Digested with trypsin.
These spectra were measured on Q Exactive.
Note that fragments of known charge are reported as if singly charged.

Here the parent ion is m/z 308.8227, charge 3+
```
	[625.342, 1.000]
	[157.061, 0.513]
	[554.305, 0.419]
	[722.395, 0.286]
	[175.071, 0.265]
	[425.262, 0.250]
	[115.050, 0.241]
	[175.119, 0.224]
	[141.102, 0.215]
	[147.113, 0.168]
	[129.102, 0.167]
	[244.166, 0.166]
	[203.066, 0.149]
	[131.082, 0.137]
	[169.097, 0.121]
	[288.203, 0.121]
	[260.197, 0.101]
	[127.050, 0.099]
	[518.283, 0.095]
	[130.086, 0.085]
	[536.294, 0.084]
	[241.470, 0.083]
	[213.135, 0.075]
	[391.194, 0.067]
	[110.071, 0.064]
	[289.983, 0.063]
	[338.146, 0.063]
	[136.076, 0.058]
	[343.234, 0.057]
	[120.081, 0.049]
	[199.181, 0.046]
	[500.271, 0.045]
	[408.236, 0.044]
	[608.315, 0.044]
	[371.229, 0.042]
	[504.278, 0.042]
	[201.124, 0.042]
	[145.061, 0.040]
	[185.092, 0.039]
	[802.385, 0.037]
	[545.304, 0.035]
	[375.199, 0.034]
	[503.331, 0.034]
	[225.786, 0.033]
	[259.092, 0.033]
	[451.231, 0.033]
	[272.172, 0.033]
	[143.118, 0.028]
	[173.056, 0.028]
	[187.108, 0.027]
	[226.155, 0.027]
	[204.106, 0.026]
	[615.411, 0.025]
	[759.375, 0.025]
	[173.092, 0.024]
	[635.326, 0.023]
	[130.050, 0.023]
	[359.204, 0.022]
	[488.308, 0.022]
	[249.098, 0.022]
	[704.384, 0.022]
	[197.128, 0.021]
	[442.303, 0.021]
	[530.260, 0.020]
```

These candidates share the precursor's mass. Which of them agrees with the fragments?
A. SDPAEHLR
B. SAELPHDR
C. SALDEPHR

Answer: A
Matching the b and y ions to the spectrum gives 8 for A, 2 for B and 1 for C.

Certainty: confident
Fragment assignments:
110.071 → immonium H
141.102 → internal-PA-CO
169.097 → internal-PA
175.071 → a2
175.119 → y1
203.066 → b2
213.135 → y3++
241.470 → y6+++
288.203 → y2
338.146 → internal-AEH
408.236 → y3-NH3
425.262 → y3
451.231 → internal-AEHL
536.294 → y4-H2O
554.305 → y4
608.315 → y5-NH3
625.342 → y5
704.384 → y6-H2O
722.395 → y6